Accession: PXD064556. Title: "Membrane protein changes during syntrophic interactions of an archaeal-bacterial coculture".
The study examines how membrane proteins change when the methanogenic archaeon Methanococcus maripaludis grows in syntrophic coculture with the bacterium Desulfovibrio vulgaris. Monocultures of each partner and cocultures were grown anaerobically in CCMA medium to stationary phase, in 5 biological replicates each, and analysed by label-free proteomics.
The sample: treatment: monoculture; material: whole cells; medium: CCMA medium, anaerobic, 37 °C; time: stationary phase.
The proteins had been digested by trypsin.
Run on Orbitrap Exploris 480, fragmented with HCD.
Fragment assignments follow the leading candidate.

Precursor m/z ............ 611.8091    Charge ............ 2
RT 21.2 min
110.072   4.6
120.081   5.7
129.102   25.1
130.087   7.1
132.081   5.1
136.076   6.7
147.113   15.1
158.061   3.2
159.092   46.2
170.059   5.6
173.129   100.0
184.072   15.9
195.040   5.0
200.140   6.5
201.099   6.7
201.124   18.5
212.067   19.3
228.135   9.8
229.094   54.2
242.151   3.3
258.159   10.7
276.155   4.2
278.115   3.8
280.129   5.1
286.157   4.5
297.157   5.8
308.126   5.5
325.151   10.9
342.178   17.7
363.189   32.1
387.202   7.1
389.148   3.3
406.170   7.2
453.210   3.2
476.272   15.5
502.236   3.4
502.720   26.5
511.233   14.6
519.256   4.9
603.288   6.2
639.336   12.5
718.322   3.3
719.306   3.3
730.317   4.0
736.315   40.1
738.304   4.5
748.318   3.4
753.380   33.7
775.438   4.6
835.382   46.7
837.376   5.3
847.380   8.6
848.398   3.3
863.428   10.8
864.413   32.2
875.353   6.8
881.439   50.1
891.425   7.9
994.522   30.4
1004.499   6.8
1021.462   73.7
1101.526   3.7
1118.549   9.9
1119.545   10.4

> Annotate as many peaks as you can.
y(1) at 147.113; y(2) at 276.155; y(3) at 363.189; y(4) at 476.272; y(5) at 639.336; y(6) at 753.380; y(7) at 881.439; y(8) at 994.522; b(2) at 229.094; b(3) at 342.178; y(1)-H2O at 129.102; y(1)-NH3 at 130.087; y(7)-H2O at 863.428; y(7)-NH3 at 864.413; b(2)-NH3 at 212.067; b(3)-NH3 at 325.151; b(4)-NH3 at 453.210; b(6)-NH3 at 730.317; a(2) at 201.099; internal QNY at 406.170; internal IQNY at 519.256; imm Y at 136.076

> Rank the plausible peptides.
NNIQNYISEK
Probability correct: 99%
Not ruled out: none

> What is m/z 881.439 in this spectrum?
m/z 881.439 corresponds to y(7), i.e. the last 7 residues (QNYISEK), charge 1+.

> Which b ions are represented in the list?
b2 and b3.

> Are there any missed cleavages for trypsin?
Count: 0.

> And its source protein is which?
Protein pelota homolog (pelA, Q6M133, Methanococcus maripaludis), residues 205 to 214.